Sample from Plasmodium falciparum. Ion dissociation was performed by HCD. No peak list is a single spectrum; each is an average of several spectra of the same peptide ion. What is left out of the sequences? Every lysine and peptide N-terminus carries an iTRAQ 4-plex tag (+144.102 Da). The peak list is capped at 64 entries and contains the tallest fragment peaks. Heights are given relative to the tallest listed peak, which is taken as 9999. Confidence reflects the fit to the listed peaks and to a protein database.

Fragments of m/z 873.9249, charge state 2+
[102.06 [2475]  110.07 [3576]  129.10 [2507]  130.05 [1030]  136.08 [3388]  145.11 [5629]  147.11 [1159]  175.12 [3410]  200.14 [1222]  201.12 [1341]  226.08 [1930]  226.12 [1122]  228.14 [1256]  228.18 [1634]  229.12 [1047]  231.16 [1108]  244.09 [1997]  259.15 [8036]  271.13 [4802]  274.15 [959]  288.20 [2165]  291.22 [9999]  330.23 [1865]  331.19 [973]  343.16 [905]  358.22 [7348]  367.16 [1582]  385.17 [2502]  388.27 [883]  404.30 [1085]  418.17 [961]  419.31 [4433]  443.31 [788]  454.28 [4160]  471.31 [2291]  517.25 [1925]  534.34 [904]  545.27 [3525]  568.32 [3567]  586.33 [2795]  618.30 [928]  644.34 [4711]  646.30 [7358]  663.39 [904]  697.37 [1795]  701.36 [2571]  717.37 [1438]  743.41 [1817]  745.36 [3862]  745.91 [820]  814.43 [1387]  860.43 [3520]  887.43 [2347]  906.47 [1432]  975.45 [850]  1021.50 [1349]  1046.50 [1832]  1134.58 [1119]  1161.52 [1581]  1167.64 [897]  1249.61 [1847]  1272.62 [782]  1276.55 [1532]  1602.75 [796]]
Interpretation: NVIDDADYENYK
Est. probability: 99%
Intensity explained: 50%
Residues the ladder does not order: none
Assignments: 291.22 y1 | 454.28 y2 | 568.32 y3 | 697.37 y4 | 860.43 y5 | 975.45 y6 | 1046.50 y7 | 1161.52 y8 | 1276.55 y9 | 259.15 b1 | 358.22 b2 | 471.31 b3 | 586.33 b4 | 701.36 b5 | 887.43 b7 | 231.16 a1 | 330.23 a2 | 443.31 a3 | 201.12 int ID-CO | 226.08 int EN-H2O | 229.12 int ID | 244.09 int EN | 102.06 Imm-E | 136.08 Imm-Y | 145.11 tag ion